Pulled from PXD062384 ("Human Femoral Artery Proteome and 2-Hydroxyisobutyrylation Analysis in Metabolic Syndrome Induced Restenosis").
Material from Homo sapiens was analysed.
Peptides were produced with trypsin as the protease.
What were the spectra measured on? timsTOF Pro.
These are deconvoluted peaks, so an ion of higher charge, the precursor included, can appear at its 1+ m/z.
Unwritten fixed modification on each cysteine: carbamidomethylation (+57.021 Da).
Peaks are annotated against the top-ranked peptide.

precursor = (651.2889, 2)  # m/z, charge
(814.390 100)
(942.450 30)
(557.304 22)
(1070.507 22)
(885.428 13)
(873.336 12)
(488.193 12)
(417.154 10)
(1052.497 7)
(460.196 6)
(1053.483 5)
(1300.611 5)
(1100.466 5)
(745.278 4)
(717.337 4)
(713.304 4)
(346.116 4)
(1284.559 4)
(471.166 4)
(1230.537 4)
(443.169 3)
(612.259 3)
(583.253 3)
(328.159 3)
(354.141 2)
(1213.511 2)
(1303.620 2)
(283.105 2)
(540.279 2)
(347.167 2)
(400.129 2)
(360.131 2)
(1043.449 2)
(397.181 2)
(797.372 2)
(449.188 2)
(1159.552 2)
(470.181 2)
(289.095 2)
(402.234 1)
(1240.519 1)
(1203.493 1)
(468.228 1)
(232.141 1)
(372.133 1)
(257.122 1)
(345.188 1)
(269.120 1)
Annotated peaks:
232.141: y2
289.095: internal CQ
346.116: internal CQG
347.167: y3
360.131: b3
400.129: b4-NH3
417.154: b4
460.196: a5
468.228: internal PCPI
470.181: b5-H2O
471.166: b5-NH3
488.193: b5
540.279: y5-NH3
557.304: y5
583.253: internal PCPID
717.337: y6
745.278: b7
814.390: y7
885.428: y8
942.450: y9
1052.497: y10-H2O
1053.483: y10-NH3
1070.507: y10
1213.511: y11-NH3
1230.537: y11
Likeliest peptide: ACQGAPCPIDGR
Confidence: 99%
Explained intensity: 81%
Bond coverage: 9 of 11
Species: Homo sapiens
Observed mass: 1300.563 Da
Residues whose order the peaks leave open: P8-I9, G11-R12